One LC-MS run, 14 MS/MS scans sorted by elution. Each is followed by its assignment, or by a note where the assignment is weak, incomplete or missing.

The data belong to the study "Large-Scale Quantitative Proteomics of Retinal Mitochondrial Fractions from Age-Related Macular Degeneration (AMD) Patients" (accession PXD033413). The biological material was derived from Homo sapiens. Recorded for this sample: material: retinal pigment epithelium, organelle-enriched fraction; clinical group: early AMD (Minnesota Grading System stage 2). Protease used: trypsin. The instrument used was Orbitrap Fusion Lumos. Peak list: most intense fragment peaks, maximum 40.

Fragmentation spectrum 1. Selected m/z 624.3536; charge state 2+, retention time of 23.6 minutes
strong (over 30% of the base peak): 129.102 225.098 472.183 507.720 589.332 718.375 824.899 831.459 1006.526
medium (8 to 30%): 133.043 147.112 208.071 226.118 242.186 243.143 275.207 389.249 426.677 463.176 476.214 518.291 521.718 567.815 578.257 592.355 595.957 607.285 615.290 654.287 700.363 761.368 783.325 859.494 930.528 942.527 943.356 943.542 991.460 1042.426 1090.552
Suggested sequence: LKM[Oxidation]EVDQLKK
Reliability: probable
Close rivals: none
Bonds covered: 5 of 9 | Protein: Guanine nucleotide-binding protein G(T) subunit gamma-T1 (GNGT1, P63211) | Precursor neutral mass: 1246.693 Da
Marked peaks:
129.10 → y1-H2O
147.11 → y1
242.19 → b2
275.21 → y2
567.82 → y9++
592.36 → parent-CH4SO++
859.49 → y7
942.53 → y8-CH4SO
1006.53 → y8

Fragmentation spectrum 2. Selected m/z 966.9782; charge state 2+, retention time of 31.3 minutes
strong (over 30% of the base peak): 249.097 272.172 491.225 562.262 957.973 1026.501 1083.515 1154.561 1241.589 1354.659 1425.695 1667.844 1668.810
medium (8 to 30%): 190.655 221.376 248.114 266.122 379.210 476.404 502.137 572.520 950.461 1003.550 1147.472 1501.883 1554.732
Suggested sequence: QHLEALSAGPGTSGSHLDR
Reliability: probable
Close rivals: none
Bonds covered: 8 of 18 | Protein: ATP-binding cassette sub-family A member 2 (ABCA2, Q9BZC7) | Precursor neutral mass: 1931.942 Da
Marked peaks:
248.11 → b2-H2O
249.10 → b2-NH3
266.12 → b2
379.21 → b3
491.23 → b4-NH3
562.26 → b5-NH3
957.97 → parent-H2O++
1026.50 → y10
1083.52 → y11
1154.56 → y12
1241.59 → y13
1354.66 → y14
1425.70 → y15
1554.73 → y16
1667.84 → y17

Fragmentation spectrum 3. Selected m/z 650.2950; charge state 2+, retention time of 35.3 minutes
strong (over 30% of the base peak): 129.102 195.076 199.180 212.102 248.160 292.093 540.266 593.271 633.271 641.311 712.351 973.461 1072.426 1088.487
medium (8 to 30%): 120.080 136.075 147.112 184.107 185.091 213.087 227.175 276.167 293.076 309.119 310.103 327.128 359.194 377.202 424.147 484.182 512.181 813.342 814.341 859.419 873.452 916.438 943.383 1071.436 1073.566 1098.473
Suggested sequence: NPDGGFATYETK
Reliability: secure
Close rivals: none
Bonds covered: 11 of 11 | Protein: Lanosterol synthase (LSS, P48449) | Precursor neutral mass: 1298.575 Da
Marked peaks:
120.08 → F immonium
129.10 → y1-H2O
136.08 → Y immonium
147.11 → y1
184.11 → a2
185.09 → int PD-CO
195.08 → b2-NH3
212.10 → b2
213.09 → int PD
248.16 → y2
309.12 → b3-H2O
310.10 → b3-NH3
327.13 → b3
359.19 → y3-H2O
377.20 → y3
424.15 → b5-NH3
540.27 → y4
593.27 → y11++
641.31 → y5
712.35 → y6
859.42 → y7
916.44 → y8
973.46 → y9
1088.49 → y10

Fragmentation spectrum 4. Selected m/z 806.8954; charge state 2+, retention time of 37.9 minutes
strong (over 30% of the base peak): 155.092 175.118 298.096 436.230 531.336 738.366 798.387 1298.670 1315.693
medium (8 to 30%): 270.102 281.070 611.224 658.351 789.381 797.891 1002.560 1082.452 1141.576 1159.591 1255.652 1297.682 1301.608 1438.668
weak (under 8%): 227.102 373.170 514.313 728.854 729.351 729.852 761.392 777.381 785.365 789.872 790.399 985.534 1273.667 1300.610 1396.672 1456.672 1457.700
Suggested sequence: HC[Carbamidomethyl]PSEGSVLDSLRR
Reliability: probable
Close rivals: none
Bonds covered: 5 of 13 | Protein: Retinal guanylyl cyclase 1 (GUCY2D, Q02846) | Precursor neutral mass: 1611.776 Da
Marked peaks:
175.12 → y1
270.10 → a2
298.10 → b2
373.17 → int EGSV
514.31 → y4-NH3
531.34 → y4
611.22 → b5
658.35 → y12++
729.85 → y13-NH3++
738.37 → y13++
797.89 → parent-H2O++
798.39 → parent-NH3++
985.53 → y9-NH3
1002.56 → y9
1082.45 → b10
1297.68 → y12-H2O
1298.67 → y12-NH3
1315.69 → y12
1438.67 → b13
1457.70 → y13-H2O

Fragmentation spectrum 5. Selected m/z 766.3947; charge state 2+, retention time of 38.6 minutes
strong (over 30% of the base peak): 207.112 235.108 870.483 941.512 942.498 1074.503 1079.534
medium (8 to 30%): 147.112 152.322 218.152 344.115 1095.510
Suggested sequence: SFENLANADRPVAK
Reliability: probable
Close rivals: none
Bonds covered: 5 of 13 | Protein: PDZ domain-containing protein 2 (PDZD2, O15018) | Precursor neutral mass: 1530.775 Da
Marked peaks:
147.11 → y1
207.11 → a2
218.15 → y2
235.11 → b2
870.48 → y8
941.51 → y9

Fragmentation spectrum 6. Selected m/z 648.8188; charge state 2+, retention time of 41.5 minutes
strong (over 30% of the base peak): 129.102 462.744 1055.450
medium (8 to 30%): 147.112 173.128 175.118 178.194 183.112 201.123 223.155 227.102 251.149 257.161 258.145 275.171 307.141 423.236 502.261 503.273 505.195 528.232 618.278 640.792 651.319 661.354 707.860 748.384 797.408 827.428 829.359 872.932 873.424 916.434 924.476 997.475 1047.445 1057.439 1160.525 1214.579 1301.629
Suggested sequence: LKPEYDIMC[Carbamidomethyl]K
Reliability: probable
Close rivals: none
Bonds covered: 4 of 9 | Protein: Obg-like ATPase 1 (OLA1, Q9NTK5) | Precursor neutral mass: 1295.623 Da
Marked peaks:
129.10 → y1-H2O
147.11 → y1
307.14 → y2
528.23 → y8++
829.36 → y6
1055.45 → y8

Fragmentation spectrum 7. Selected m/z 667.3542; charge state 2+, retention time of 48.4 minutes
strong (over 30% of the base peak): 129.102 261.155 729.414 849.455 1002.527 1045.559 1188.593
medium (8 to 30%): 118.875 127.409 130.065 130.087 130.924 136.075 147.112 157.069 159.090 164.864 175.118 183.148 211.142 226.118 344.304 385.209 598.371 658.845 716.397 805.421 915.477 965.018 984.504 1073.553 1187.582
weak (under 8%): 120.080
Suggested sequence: RSQILMWSANK
Reliability: secure
Close rivals: none
Bonds covered: 6 of 10 | Protein: Cone cGMP-specific 3',5'-cyclic phosphodiesterase subunit alpha' (PDE6C, P51160) | Precursor neutral mass: 1332.694 Da
Marked peaks:
129.10 → y1-H2O
130.09 → y1-NH3
147.11 → y1
159.09 → W immonium
261.16 → y2
598.37 → b5
658.85 → parent-NH3++
729.41 → b6
915.48 → b7
984.50 → b8-H2O
1002.53 → b8
1045.56 → a9
1073.55 → b9
1187.58 → b10
1188.59 → b10 M+1

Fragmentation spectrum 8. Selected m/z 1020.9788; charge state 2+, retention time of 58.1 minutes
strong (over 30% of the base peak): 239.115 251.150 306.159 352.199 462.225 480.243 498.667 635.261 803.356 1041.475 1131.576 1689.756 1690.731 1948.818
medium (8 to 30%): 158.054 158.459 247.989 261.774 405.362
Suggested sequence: IHTPMEYKGELASYDMR
Reliability: probable
Close rivals: none
Bonds covered: 4 of 16 | Protein: Isocitrate dehydrogenase [NAD] subunit beta, mitochondrial (IDH3B, O43837) | Precursor neutral mass: 2039.943 Da
Marked peaks:
239.12 → int HT
251.15 → b2
306.16 → y2
352.20 → b3
1041.48 → y9
1689.76 → y14

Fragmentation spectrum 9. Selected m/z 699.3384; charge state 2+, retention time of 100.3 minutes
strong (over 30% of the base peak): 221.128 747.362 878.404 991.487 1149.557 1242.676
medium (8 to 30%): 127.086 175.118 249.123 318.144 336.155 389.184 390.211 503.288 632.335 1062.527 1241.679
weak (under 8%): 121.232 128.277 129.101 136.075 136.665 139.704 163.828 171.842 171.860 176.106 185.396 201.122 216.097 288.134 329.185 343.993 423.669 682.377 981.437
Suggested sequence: TFSALMDELSQR
Reliability: secure
Close rivals: none
Bonds covered: 9 of 11 | Protein: Retinitis pigmentosa 1-like 1 protein (RP1L1, Q8IWN7) | Precursor neutral mass: 1396.662 Da
Marked peaks:
175.12 → y1
201.12 → int LS
216.10 → int SQ
221.13 → a2
249.12 → b2
318.14 → b3-H2O
336.16 → b3
389.18 → b4-H2O
390.21 → y3
503.29 → y4
632.34 → y5
747.36 → y6
878.40 → y7
991.49 → y8
1062.53 → y9
1149.56 → y10

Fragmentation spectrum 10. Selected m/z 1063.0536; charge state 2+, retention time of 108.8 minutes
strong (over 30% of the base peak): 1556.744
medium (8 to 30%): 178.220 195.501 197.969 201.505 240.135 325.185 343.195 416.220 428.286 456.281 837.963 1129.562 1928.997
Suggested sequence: ALSALLPC[Carbamidomethyl]AVSGNEVNISPGR
Reliability: probable
Close rivals: none
Bonds covered: 5 of 20 | Protein: E3 ubiquitin-protein ligase HERC2 (HERC2, O95714) | Precursor neutral mass: 2124.093 Da
Marked peaks:
325.19 → b4-H2O
343.20 → b4
416.22 → y4
428.29 → a5
456.28 → b5
1129.56 → y11
1556.74 → y15

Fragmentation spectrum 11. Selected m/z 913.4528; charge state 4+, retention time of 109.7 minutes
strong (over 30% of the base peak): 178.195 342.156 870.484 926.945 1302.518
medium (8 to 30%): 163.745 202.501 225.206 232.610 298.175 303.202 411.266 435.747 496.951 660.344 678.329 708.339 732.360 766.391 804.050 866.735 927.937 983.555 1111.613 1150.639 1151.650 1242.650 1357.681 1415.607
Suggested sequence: FGHPEVVNWLLHHGGGDPTAATDMGALPIHYAAAK
Reliability: probable
Close rivals: none
Bonds covered: 9 of 34 | Protein: Espin (ESPN, B1AK53) | Precursor neutral mass: 3649.782 Da
Marked peaks:
342.16 → b3
435.75 → y8++
660.34 → y6
766.39 → b7
870.48 → y8
926.95 → b17++
983.56 → y9
1111.61 → y11
1242.65 → y12
1357.68 → y13

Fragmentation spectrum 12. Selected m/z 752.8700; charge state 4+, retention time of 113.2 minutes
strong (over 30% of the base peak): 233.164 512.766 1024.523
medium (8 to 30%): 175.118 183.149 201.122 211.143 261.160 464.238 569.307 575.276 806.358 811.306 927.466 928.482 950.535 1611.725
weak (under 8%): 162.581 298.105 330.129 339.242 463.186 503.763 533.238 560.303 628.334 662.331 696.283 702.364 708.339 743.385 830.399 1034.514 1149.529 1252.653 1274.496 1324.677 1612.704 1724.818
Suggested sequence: FIPLKPC[Carbamidomethyl]FYQDFEADIPPQHVSMTK
Reliability: probable
Close rivals: none
Bonds covered: 6 of 24 | Protein: Secretory carrier-associated membrane protein 5 (SCAMP5, Q8TAC9) | Precursor neutral mass: 3007.451 Da
Marked peaks:
183.15 → int IP-CO
211.14 → int IP
233.16 → a2
261.16 → b2
464.24 → y8++
503.76 → y9-H2O++
512.77 → y9++
560.30 → y10-H2O++
569.31 → y10++
662.33 → y12++
696.28 → int PC[Carbamidomethyl]FYQ
702.36 → y6
811.31 → int PC[Carbamidomethyl]FYQD
927.47 → y8
1024.52 → y9

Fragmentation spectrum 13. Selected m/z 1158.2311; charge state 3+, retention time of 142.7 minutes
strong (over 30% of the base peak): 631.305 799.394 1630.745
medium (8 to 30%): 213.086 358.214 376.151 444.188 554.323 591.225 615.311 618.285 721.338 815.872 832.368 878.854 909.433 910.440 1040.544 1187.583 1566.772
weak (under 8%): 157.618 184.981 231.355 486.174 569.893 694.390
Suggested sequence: LGSNTYPFLLTFPDYLPC[Carbamidomethyl]SVM[Oxidation]LQPAPQDSGK
Reliability: uncertain
Close rivals: none
Precursor neutral mass: 3471.671 Da
Marked peaks:
213.09 → int PD
358.21 → int PFL
376.15 → int PDY
444.19 → int PC[Carbamidomethyl]SV
591.23 → int PC[Carbamidomethyl]SVM[Oxidation]
618.29 → b6-H2O
631.31 → y6
799.39 → y8
815.87 → y15++
909.43 → y9-H2O
910.44 → y9-NH3
1040.54 → y10
1187.58 → y11
1566.77 → b14
1630.75 → y15

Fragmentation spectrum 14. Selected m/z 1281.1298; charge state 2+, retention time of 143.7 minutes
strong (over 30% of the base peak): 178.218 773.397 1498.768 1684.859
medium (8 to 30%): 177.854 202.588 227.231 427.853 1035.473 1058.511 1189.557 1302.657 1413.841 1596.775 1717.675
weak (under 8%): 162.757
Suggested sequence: [Gln->pyro-Glu]-QKEFFDVWPVLMGEVPPYSGPR
Reliability: probable
Close rivals: none
Bonds covered: 6 of 21 | Protein: Rod cGMP-specific 3',5'-cyclic phosphodiesterase subunit alpha (PDE6A, P16499) | Precursor neutral mass: 2560.245 Da
Marked peaks:
773.40 → y7
1058.51 → y10
1189.56 → y11
1302.66 → y12
1498.77 → y14
1684.86 → y15